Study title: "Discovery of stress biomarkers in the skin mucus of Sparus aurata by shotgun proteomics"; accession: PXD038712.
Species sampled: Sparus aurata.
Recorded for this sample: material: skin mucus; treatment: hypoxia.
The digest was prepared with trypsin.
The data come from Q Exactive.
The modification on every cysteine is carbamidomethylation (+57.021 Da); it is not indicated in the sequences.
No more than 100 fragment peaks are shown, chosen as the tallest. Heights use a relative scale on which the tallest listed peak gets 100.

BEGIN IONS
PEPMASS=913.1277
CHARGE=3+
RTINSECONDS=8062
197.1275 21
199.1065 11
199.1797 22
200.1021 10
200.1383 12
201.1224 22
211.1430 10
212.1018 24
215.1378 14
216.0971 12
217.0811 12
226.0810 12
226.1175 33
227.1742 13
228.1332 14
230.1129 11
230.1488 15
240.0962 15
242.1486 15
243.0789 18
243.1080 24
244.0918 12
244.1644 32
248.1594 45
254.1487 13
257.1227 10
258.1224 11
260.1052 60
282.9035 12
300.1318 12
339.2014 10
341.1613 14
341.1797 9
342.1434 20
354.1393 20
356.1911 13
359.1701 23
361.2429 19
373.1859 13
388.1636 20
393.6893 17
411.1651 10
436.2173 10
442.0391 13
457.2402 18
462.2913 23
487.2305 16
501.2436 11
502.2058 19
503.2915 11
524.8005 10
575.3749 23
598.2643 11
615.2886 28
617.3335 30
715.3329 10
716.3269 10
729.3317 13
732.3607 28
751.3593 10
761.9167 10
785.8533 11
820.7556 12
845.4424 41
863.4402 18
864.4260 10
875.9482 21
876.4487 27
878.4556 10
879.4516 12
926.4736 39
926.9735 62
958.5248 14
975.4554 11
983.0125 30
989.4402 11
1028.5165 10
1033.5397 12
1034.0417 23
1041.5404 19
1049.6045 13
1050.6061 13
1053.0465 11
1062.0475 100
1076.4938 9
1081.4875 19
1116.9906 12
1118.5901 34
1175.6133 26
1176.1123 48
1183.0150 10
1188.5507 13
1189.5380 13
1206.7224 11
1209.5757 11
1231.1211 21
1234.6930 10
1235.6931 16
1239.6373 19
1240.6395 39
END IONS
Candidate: MQQNLGTITGGDSNDRDFLVLTLTK - 90%
Elemental formula: C116H193N33O41S
Error: -5.1 ppm
Share of listed intensity explained: 41%
Protein: Phosphatidylinositol 3,4,5-trisphosphate 3-phosphatase and dual-specificity protein phosphatase PTEN (ptenb, A0A671XGH0)
Protein positions: 388-412
Taxon: Sparus aurata
Measured neutral mass: 2736.361 Da
Residues the ladder does not order: M1-Q2, G10-V20, T24-K25
Ion assignments:
y20^2	1062.0475
y17^2 isotope	926.9735
b2	260.1052
y22^2 isotope	1176.1123
y2	248.1594
y17^2	926.4736
y21^2	1118.5901
y18^2	983.0125
b5	615.2886
y16^2 isotope	876.4487
y22^2	1175.6133
y19^2 isotope	1034.0417
y4	462.2913
y5	575.3749
y23-NH3^2	1231.1211
y16^2	875.9482
b3	388.1636
b4	502.2058
y3	361.2429
y23^2	1239.6373
b2-NH3	243.0789
y2-H2O	230.1488
internal-QNL	356.1911
internal-TGG	216.0971
y19^2	1033.5397
y20-H2O^2	1053.0465
b5-NH3	598.2643